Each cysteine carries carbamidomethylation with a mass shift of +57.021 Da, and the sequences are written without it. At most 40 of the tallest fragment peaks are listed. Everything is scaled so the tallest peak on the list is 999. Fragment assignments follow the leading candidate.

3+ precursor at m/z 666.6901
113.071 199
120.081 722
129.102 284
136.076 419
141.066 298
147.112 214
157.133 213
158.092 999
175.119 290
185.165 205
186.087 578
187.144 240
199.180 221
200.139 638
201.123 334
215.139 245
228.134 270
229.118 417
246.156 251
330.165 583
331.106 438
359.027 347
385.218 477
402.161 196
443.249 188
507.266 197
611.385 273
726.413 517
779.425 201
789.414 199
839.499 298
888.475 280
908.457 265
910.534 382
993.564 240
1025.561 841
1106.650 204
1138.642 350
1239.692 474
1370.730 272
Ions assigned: 147.112 = y(1); 385.218 = y(3); 611.385 = y(5); 726.413 = y(6); 839.499 = y(7); 910.534 = y(8); 1025.561 = y(9); 1138.642 = y(10); 1239.692 = y(11); 1370.730 = y(12); 186.087 = b(2); 402.161 = b(4); 129.102 = y(1)-H2O; 158.092 = a(2); 187.144 = internal-TI-CO; 201.123 = internal-DI-CO; 215.139 = internal-TI; 229.118 = internal-DI; 330.165 = internal-TDI; 443.249 = internal-TDIL
Proposed sequence: NATDILMTIDAIDLLHTK
Match confidence: very high
Other contenders: n/a
Mods: none
Elemental formula: C87H148N22O29S
Error: -0.9 ppm
Backbone bonds with an ion: 12 of 17
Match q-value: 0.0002
Neutral mass: 1997.048 Da

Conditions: The sample: organism: microbial mat metagenome (Epsilon- and Gammaproteobacteria); material: filamentous microbial biofilm; setting: shallow-water marine gas vent, about 3 m depth; extract: total protein, Laemmli buffer and urea, in-gel trypsin digest; method: label-free nanoLC-MS/MS, C18, Q Exactive HF, data-dependent acquisition. The digesting enzyme was trypsin.